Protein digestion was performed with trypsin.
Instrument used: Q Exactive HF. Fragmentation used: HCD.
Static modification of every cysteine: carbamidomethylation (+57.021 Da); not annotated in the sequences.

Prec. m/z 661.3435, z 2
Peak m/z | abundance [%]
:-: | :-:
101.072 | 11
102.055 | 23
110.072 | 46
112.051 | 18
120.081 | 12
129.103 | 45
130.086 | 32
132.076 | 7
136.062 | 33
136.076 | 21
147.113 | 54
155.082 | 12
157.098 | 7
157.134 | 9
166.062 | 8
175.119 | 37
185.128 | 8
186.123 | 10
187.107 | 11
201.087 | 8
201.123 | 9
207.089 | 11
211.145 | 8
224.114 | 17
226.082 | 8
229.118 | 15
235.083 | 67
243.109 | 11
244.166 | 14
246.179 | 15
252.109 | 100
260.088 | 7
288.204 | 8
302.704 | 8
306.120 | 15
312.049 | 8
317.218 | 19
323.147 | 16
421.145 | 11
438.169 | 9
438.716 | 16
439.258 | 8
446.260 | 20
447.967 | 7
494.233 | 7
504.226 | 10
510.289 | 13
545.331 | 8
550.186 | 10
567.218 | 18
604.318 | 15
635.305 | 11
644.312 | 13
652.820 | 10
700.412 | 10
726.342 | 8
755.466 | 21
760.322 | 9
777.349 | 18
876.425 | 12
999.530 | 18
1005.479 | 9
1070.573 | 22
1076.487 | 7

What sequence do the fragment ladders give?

The 2+ precursor at m/z 661.3435 corresponds to a neutral mass of 1320.672 Da.

The y ions, taken from the C-terminus, build up from water plus a proton (19.018):
y1 147.113: +128.095 = K
y2 246.179: +99.066 = V
y3 317.218: +71.039 = A
y4 446.260: +129.042 = E
y5 545.331: +99.071 = V
y7 755.466: +210.135 = a gap (could be L/I + P, in either order)
y9 999.530: +244.064 = a gap (could be D + E, in either order)
y10 1070.573: +71.043 = A
From the final y ion to the full peptide (MH+): 251.11 = a gap (could be H + N, in either order)

b ions in order from the N-terminus, measured from a proton (1.007):
b2 252.109: +251.102 = a gap (could be H + N, in either order)
b3 323.147: +71.038 = A
b4 438.169: +115.022 = D
b5 567.218: +129.049 = E
b7 777.349: +210.131 = a gap (could be L/I + P, in either order)
b8 876.425: +99.076 = V
b9 1005.479: +129.054 = E
Step from the final b ion to the whole peptide (MH+ - H2O): 298.19 = an unread stretch

Partial sequence: <gap 251.102>ADE<gap 210.131>VEAVK.

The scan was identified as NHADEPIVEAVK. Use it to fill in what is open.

251.102 Da is NH, whose residues add up to 251.102.
210.131 Da is PI, whose residues add up to 210.137.
The whole peptide comes to 1320.667 Da, against 1320.672 measured.

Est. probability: 0.99
Peak identities: 102.055 -> immonium E; 110.072 -> immonium H; 129.103 -> y1-H2O; 130.086 -> y1-NH3; 147.113 -> y1; 201.087 -> internal EA; 201.123 -> internal VE-CO; 211.145 -> internal PI; 224.114 -> a2; 229.118 -> internal VE; 235.083 -> b2-NH3; 246.179 -> y2; 252.109 -> b2; 306.120 -> b3-NH3; 317.218 -> y3; 323.147 -> b3; 421.145 -> b4-NH3; 438.169 -> b4; 438.716 -> b8++; 439.258 -> internal EPIV; 446.260 -> y4; 494.233 -> b9-H2O++; 510.289 -> internal PIVEA; 545.331 -> y5; 550.186 -> b5-NH3; 567.218 -> b5; 604.318 -> y11++; 652.820 -> prec-NH3++; 755.466 -> y7; 760.322 -> b7-NH3; 777.349 -> b7; 876.425 -> b8; 999.530 -> y9; 1005.479 -> b9; 1070.573 -> y10; 1076.487 -> b10